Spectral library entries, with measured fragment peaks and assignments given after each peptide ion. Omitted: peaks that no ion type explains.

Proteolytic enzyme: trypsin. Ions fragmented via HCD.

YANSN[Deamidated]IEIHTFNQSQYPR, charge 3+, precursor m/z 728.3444
110.072 195 Imm-H
120.081 158 Imm-F
136.076 999 Imm-Y
175.120 90 y1+
207.114 464 a2+
235.109 133 b2+
272.172 73 y2+
349.152 32 b3+
630.298 51 y10-H2O++
639.308 71 y10++
650.326 57 y5+
778.389 36 y6+
892.428 87 y7+
917.952 37 y15++
974.962 59 y16++
1039.503 102 y8+
1140.548 181 y9+
1277.608 207 y10+
1390.695 51 y11+
1519.733 45 y12+
Match confidence: probable, 90%

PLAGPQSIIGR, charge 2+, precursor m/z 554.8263
112.087 17 Imm-R-NH3
127.087 29 GP-CO internal
129.067 11 AG internal
143.119 57 IG-CO internal
155.082 41 GP internal
157.134 31 LA-CO internal
158.093 18 y1-NH3+
171.114 19 IG internal
175.120 97 y1+
183.150 942 a2+
185.130 23 LA internal
201.124 19 SI internal
211.145 448 b2+
226.120 69 PQ internal
232.141 65 y2+
242.152 15 LAG internal
282.182 127 b3+
283.142 26 GPQ internal
311.210 13 a4+
313.152 12 PQS internal
328.199 17 y3-NH3+
339.204 45 b4+
345.226 61 y3+
354.181 14 AGPQ internal
377.219 24 y7-NH3++
385.731 100 y7++
426.237 12 PQSI internal
449.760 11 y9++
458.311 44 y4+
545.344 132 y5+
656.378 32 y6-NH3+
673.403 56 y6+
753.433 16 y7-NH3+
770.455 288 y7+
809.466 16 y8-H2O+
827.477 521 y8+
880.506 18 y9-H2O+
881.492 36 y9-NH3+
898.513 999 y9+
1011.598 270 y10+
Match confidence: secure, 99%